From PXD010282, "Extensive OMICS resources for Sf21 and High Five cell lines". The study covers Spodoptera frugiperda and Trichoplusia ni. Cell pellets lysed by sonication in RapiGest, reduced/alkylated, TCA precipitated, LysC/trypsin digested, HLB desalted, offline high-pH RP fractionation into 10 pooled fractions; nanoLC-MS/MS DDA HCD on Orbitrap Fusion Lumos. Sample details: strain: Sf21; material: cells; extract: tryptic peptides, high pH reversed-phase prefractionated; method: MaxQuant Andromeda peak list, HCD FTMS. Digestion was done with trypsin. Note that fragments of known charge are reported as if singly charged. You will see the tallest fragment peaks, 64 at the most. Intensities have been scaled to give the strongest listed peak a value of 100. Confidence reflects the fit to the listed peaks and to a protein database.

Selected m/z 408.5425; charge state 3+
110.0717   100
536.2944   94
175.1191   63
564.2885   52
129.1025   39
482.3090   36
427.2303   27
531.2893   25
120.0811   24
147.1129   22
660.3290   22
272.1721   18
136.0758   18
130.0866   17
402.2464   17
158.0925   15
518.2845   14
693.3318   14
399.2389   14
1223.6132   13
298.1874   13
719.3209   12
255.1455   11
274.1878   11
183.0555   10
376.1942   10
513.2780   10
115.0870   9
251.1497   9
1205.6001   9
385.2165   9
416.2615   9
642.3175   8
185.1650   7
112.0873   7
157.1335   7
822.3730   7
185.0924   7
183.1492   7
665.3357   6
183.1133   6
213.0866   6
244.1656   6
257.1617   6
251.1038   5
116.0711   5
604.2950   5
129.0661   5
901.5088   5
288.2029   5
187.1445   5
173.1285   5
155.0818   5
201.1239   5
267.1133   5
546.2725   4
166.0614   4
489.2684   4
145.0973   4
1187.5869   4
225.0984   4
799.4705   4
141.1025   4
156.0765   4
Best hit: [+27.9949]-LREHEEQVR
ID confidence: 90%
Mods: formylation on the N-terminus
Chemical formula: C50H82N18O18
Matched intensity: 57%
Backbone bonds with an ion: 7 of 8
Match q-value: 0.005
Peak annotations:
mz,ion
110.0717,imm(H)
112.0873,imm(R-NH3)
158.0925,y1-NH3
175.1191,y1
257.1617,y2-NH3
274.1878,y2
298.1874,b2
385.2165,y3-NH3
399.2389,a3
402.2464,y3
427.2303,b3
513.2780,y4-H2O
531.2893,y4
536.2944,a4
564.2885,b4
642.3175,y5-H2O
660.3290,y5
665.3357,a5
693.3318,b5
822.3730,b6
1223.6132,p